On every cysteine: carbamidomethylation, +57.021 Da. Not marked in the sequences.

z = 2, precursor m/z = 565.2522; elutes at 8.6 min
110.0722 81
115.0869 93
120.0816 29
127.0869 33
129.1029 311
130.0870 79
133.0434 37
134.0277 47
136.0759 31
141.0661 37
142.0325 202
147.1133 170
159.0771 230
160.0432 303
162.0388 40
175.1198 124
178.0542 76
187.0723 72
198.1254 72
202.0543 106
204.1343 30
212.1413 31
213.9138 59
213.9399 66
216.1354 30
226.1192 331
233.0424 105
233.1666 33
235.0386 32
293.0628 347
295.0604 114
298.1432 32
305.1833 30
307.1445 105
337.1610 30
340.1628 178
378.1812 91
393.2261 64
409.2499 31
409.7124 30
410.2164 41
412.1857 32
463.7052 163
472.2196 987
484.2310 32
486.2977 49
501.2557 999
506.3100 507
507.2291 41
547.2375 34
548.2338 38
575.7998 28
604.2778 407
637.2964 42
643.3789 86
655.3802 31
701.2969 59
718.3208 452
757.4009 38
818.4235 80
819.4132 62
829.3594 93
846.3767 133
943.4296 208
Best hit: DAPQNPEACK
Est. probability: 0.99
Mods: only the fixed ones; Formula: C45H72N14O18S; Calculated monoisotopic mass: 1128.4870 Da; Mass error: +2.5 ppm; Share of listed intensity explained: 46%; Bonds covered: 8 of 9; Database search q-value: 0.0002; Residues whose order the peaks leave open: D1-A2
Fragment annotation: 129.1029 = y_1-18, 130.0870 = y_1-17, 133.0434 = immonium C(cam), 147.1133 = y_1, 159.0771 = a_2, 187.0723 = b_2, 298.1432 = int PEA, 307.1445 = y_2, 340.1628 = int PQN, 378.1812 = y_3, 412.1857 = b_4, 463.7052 = y_8-17(2+), 472.2196 = y_8(2+), 507.2291 = y_4, 604.2778 = y_5, 637.2964 = int PQNPEA, 701.2969 = y_6-17, 718.3208 = y_6, 829.3594 = y_7-17, 846.3767 = y_7, 943.4296 = y_8

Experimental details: Sample species: Danio rerio. Conditions of this sample: material: gastrointestinal tract. The digest was prepared with trypsin. MS/MS on Q Exactive HF, fragmentation by HCD.